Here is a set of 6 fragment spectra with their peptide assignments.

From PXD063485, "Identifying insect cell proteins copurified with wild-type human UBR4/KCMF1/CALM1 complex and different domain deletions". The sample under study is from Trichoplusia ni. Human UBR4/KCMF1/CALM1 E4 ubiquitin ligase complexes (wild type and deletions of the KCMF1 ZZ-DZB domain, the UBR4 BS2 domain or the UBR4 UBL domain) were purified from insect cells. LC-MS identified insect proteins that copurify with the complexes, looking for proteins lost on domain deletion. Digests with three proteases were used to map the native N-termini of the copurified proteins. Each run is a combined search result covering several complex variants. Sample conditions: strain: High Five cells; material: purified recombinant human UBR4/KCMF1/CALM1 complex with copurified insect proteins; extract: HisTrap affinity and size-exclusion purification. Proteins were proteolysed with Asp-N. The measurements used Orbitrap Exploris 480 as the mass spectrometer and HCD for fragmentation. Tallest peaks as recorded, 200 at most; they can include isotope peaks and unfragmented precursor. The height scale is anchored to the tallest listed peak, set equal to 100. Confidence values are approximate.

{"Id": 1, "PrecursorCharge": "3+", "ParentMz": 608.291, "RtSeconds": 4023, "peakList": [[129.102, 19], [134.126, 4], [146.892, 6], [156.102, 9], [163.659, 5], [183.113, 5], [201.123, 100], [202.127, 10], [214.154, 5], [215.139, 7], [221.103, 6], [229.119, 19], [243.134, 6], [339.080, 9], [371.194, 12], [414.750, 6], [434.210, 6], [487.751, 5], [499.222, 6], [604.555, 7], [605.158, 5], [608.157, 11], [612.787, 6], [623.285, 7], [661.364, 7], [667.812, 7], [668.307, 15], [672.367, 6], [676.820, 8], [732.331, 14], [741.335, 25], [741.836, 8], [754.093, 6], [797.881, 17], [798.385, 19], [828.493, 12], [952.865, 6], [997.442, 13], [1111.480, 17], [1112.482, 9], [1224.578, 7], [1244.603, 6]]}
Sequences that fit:
* DIIEQINTKRC[Carbamidomethyl]LC[Carbamidomethyl]C[Carbamidomethyl] - 99%
Share of listed intensity explained: 69%; Backbone bonds with an ion: 7 of 13; Observed mass: 1821.851 Da; Order not fixed by the main ion series: D1-I2, T8-L12
Marked peaks:
mz,ion
201.123,a2
202.127,a2 iso1
215.139,int. IE-CO
229.119,b2
243.134,int. IE
339.080,y2
371.194,int. IEQ
499.222,y7²⁺
612.787,y9²⁺
667.812,y10-H2O²⁺
668.307,y10-NH3²⁺
676.820,y10²⁺
732.331,y11-H2O²⁺
741.335,y11²⁺
741.836,y11²⁺ iso1
797.881,y12²⁺
798.385,y12²⁺ iso1
997.442,y7
1111.480,y8
1112.482,y8 iso1
1224.578,y9

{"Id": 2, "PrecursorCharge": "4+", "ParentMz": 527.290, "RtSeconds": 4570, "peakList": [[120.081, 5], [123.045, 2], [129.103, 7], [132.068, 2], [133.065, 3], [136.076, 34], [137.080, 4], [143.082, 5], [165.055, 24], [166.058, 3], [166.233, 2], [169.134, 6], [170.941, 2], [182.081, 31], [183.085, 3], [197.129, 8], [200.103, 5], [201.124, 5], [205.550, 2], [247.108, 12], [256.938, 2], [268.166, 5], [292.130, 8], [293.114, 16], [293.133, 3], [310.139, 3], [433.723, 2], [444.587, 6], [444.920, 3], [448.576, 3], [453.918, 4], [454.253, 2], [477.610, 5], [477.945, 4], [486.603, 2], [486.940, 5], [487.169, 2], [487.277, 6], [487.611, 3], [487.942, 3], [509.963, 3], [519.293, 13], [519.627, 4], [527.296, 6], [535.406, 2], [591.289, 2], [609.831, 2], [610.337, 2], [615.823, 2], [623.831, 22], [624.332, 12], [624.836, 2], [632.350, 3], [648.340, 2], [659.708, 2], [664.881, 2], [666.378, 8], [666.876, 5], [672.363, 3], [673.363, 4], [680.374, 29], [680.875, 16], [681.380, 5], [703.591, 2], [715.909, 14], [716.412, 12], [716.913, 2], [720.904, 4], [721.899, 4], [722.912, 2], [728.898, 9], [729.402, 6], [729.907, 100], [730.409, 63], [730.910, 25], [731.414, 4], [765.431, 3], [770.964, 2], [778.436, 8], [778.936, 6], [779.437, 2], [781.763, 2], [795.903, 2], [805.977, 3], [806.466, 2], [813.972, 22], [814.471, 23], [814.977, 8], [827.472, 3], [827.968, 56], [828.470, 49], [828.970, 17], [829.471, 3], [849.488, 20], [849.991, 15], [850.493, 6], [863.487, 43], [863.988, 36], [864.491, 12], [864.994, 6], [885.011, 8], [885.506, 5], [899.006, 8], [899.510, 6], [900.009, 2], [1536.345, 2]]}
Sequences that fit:
* DLARKFTREEIVPVAAQY - 90%
Share of listed intensity explained: 70%; Backbone bonds with an ion: 8 of 17; Observed mass: 2105.131 Da; Order not fixed by the main ion series: D1-E10
Marked peaks:
mz,ion
120.081,imm F
136.076,imm Y
137.080,imm Y iso1
143.082,int. AA
169.134,int. VP-CO
182.081,y1
183.085,y1 iso1
197.129,int. VP
200.103,int. AQ
201.124,a2
268.166,int. PVA
292.130,y2-H2O
293.114,y2-NH3
293.133,y2-H2O iso1
310.139,y2
453.918,b11³⁺
454.253,b11³⁺ iso1
486.940,b12³⁺
487.277,b12³⁺ iso1
487.611,b12³⁺ iso2
487.942,b12³⁺ iso3
519.293,b13³⁺
519.627,b13³⁺ iso1
623.831,b10²⁺
624.332,b10²⁺ iso1
624.836,b10²⁺ iso2
648.340,y6
680.374,b11²⁺
680.875,b11²⁺ iso1
681.380,b11²⁺ iso2
720.904,b12-H2O²⁺
729.907,b12²⁺
730.409,b12²⁺ iso1
730.910,b12²⁺ iso2
731.414,b12²⁺ iso3
778.436,b13²⁺
778.936,b13²⁺ iso1
779.437,b13²⁺ iso2
827.968,b14²⁺
828.470,b14²⁺ iso1
828.970,b14²⁺ iso2
829.471,b14²⁺ iso3
863.487,b15²⁺
863.988,b15²⁺ iso1
864.491,b15²⁺ iso2
864.994,b15²⁺ iso3
899.006,b16²⁺
899.510,b16²⁺ iso1
900.009,b16²⁺ iso2

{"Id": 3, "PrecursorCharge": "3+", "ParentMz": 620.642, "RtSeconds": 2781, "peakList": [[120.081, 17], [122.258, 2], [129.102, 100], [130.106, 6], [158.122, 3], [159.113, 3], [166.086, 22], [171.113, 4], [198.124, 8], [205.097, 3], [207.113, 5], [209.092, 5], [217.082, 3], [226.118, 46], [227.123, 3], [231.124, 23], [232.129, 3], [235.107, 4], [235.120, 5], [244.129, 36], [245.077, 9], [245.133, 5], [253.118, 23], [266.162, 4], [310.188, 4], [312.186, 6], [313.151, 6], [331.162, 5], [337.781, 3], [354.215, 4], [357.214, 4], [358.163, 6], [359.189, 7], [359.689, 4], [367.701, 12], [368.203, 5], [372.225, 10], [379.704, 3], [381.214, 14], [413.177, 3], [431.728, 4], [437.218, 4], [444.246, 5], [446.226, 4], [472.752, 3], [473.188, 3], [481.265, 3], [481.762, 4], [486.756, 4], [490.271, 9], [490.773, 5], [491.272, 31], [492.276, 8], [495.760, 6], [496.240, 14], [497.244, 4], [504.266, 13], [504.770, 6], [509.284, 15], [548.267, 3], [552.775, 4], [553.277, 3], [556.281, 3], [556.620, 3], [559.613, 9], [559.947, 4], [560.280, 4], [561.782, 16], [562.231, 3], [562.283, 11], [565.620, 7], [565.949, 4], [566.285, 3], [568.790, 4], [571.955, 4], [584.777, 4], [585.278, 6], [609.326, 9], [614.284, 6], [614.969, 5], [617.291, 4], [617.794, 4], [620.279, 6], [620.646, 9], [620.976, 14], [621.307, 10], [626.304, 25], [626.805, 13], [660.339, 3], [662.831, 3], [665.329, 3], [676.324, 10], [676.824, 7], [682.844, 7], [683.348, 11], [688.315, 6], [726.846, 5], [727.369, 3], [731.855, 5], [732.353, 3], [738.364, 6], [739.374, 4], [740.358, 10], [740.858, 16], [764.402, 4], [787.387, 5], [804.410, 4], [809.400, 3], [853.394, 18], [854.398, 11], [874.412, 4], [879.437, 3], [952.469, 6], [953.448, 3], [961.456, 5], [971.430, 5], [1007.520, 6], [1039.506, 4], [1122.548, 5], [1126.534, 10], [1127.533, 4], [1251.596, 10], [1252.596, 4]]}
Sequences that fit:
* DKKHPQSSVDEIDKSF - 99%
Share of listed intensity explained: 63%; Backbone bonds with an ion: 12 of 15; Observed mass: 1858.904 Da; Order not fixed by the main ion series: D1-K2, P5-Q6
Marked peaks:
mz,ion
120.081,imm F
166.086,y1
217.082,int. DE-CO
226.118,b2-H2O
227.123,b2-H2O iso1
235.107,y2-H2O
235.120,int. HP
244.129,b2
245.077,int. DE
245.133,b2 iso1
253.118,y2
266.162,int. KH
313.151,int. PQS
331.162,int. DKS
354.215,b3-H2O
357.214,int. IDK
358.163,int. DEI
359.189,b6-NH3²⁺
359.689,b6-NH3²⁺ iso1
367.701,b6²⁺
368.203,b6²⁺ iso1
372.225,b3
381.214,y3
444.246,int. IDKS
473.188,int. DEID
491.272,b4-H2O
492.276,b4-H2O iso1
496.240,y4
497.244,y4 iso1
504.266,b9²⁺
504.770,b9²⁺ iso1
509.284,b4
552.775,b10-H2O²⁺
553.277,b10-H2O²⁺ iso1
561.782,b10²⁺
562.283,b10²⁺ iso1
609.326,y5
614.969,precursor-NH3³⁺
617.291,b11-H2O²⁺
617.794,b11-NH3²⁺
620.646,precursor³⁺
620.976,precursor³⁺ iso1
621.307,precursor³⁺ iso2
626.304,b11²⁺
626.805,b11²⁺ iso1
676.324,y12²⁺
676.824,y12²⁺ iso1
682.844,b12²⁺
683.348,b12²⁺ iso1
738.364,y6
740.358,b13²⁺
740.858,b13²⁺ iso1
804.410,b14²⁺
853.394,y7
854.398,y7 iso1
952.469,y8
1007.520,b9
1122.548,b10
1126.534,y10
1127.533,y10 iso1
1251.596,b11
1252.596,b11 iso1

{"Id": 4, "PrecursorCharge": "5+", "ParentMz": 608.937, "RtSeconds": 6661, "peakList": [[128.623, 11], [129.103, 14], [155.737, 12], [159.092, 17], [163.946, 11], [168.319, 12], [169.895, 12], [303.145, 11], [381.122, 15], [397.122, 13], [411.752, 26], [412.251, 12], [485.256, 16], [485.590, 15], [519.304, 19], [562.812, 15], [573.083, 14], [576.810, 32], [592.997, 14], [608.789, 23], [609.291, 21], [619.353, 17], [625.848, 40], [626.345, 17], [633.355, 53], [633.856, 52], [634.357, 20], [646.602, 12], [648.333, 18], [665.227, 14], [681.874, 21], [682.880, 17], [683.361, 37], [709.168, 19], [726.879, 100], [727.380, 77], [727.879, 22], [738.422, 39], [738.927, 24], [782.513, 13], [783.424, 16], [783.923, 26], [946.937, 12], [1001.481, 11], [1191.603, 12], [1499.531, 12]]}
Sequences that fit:
* DEFLAHRIGLIPLISDDVVDKIRYSR - 90%
Share of listed intensity explained: 59%; Backbone bonds with an ion: 8 of 25; Observed mass: 3039.649 Da; Order not fixed by the main ion series: D1-L10, D17-D20, K21-R26
Marked peaks:
mz,ion
411.752,y6²⁺
412.251,y6²⁺ iso1
576.810,b10²⁺
625.848,y10²⁺
626.345,y10²⁺ iso1
633.355,b11²⁺
633.856,b11²⁺ iso1
634.357,b11²⁺ iso2
681.874,b12²⁺
683.361,y11²⁺
726.879,y12²⁺
727.380,y12²⁺ iso1
727.879,y12²⁺ iso2
738.422,b13²⁺
738.927,b13²⁺ iso1
783.424,y13²⁺
783.923,y13²⁺ iso1

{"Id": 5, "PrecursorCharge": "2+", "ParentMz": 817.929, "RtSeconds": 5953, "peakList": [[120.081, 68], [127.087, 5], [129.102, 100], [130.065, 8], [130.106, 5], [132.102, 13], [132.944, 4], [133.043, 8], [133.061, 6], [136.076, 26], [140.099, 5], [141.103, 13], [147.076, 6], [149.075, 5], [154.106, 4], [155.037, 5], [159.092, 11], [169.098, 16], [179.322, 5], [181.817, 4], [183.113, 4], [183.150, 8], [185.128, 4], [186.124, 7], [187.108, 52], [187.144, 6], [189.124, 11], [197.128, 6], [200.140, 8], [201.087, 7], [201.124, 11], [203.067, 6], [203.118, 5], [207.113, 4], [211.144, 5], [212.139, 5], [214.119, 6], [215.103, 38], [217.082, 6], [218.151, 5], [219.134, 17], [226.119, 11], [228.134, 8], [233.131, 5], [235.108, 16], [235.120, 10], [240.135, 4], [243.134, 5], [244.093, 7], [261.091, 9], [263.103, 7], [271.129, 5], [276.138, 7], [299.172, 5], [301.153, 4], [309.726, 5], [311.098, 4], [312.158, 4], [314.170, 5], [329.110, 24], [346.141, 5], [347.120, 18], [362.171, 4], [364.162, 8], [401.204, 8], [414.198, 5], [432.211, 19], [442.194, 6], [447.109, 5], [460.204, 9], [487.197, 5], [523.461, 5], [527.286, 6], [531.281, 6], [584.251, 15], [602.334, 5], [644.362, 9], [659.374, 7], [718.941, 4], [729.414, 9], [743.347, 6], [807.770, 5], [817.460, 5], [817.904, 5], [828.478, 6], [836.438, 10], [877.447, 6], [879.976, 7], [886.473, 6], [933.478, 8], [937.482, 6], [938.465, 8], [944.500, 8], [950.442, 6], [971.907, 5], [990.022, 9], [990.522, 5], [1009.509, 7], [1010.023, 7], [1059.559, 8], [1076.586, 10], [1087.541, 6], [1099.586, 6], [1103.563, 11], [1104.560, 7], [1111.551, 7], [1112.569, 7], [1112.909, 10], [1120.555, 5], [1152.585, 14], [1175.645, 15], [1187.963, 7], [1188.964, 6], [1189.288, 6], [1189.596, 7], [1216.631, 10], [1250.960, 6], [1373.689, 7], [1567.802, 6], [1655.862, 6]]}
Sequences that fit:
* DSSGIVESSKILAESL - 99%
Share of listed intensity explained: 16%; Backbone bonds with an ion: 7 of 15; Observed mass: 1633.843 Da; Order not fixed by the main ion series: D1-S2, S3-G4, E7-I11, L12-E14
Marked peaks:
mz,ion
132.102,y1
201.124,y2-H2O
203.067,b2
219.134,y2
329.110,b4-H2O
347.120,b4
401.204,y4-H2O
432.211,a5
442.194,b5-H2O
460.204,b5
1059.559,y10-NH3
1076.586,y10
1103.563,b11
1104.560,b11 iso1
1175.645,y11

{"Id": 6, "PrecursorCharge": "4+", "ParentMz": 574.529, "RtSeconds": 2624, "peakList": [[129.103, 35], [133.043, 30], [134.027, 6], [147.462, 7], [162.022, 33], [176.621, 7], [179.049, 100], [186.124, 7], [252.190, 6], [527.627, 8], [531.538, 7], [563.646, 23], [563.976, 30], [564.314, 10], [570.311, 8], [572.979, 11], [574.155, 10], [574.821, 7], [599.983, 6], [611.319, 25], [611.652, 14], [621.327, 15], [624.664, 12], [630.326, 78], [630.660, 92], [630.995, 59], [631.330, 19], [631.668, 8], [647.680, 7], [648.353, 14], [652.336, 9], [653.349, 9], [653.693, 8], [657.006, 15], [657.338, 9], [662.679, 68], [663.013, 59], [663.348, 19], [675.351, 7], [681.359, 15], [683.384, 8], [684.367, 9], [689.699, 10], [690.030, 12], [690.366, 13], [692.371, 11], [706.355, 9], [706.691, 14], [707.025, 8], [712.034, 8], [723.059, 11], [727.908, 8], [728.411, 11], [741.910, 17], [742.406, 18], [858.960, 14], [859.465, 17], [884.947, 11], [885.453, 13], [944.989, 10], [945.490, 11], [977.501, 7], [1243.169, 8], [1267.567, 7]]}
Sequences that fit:
* DQIRTIDRKQEVPHDGPMC[Carbamidomethyl] - 90%
Share of listed intensity explained: 59%; Backbone bonds with an ion: 7 of 18; Observed mass: 2294.087 Da; Order not fixed by the main ion series: D1-E11, P13-H14
Marked peaks:
mz,ion
133.043,imm C(cam)
179.049,y1
611.319,b15³⁺
611.652,b15³⁺ iso1
630.326,b16³⁺
630.660,b16³⁺ iso1
630.995,b16³⁺ iso2
631.330,b16³⁺ iso3
662.679,b17³⁺
663.013,b17³⁺ iso1
663.348,b17³⁺ iso2
692.371,b11²⁺
706.355,b18³⁺
706.691,b18³⁺ iso1
707.025,b18³⁺ iso2
741.910,b12²⁺
742.406,b12²⁺ iso1
858.960,b14²⁺
859.465,b14²⁺ iso1
944.989,b16²⁺
945.490,b16²⁺ iso1